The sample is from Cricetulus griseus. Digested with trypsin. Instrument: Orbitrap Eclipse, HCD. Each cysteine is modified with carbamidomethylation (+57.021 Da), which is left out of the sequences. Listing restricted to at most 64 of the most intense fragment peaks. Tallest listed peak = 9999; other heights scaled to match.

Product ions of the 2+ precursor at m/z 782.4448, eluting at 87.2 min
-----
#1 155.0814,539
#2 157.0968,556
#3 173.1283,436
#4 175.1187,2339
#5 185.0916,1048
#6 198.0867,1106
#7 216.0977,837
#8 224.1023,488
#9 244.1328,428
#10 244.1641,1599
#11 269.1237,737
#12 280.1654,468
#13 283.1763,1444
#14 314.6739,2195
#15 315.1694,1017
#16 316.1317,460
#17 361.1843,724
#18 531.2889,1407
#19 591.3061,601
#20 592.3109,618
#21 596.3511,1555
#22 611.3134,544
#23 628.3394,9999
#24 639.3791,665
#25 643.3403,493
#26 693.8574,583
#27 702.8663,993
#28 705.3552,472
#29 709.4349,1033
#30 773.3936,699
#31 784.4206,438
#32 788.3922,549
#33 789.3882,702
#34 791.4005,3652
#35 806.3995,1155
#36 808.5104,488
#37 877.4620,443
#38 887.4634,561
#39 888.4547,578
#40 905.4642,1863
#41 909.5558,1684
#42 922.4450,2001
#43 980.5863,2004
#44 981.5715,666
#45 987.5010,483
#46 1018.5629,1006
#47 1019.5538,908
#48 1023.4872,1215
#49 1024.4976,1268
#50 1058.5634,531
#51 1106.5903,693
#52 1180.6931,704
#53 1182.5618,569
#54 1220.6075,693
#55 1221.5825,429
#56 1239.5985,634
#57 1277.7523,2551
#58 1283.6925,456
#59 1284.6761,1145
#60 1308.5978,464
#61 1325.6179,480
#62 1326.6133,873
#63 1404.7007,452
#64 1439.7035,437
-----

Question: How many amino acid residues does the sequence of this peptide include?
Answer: A total of 16 residues.

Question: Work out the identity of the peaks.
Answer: 175.12 y1, 198.09 b3-H2O, 216.10 b3, 269.12 b4-H2O, 596.35 y5, 639.38 y12²⁺, 709.43 y6, 808.51 y7, 909.56 y8, 980.59 y9, 1180.69 y11, 1277.75 y12

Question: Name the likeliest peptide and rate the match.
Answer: GASAPSIATVLPQPVR - high

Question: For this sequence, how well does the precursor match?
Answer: The m/z should be 782.4463 in theory, so the error is -1.9 ppm.

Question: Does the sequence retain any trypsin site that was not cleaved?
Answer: Missed cleavages: none.

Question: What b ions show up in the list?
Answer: b3.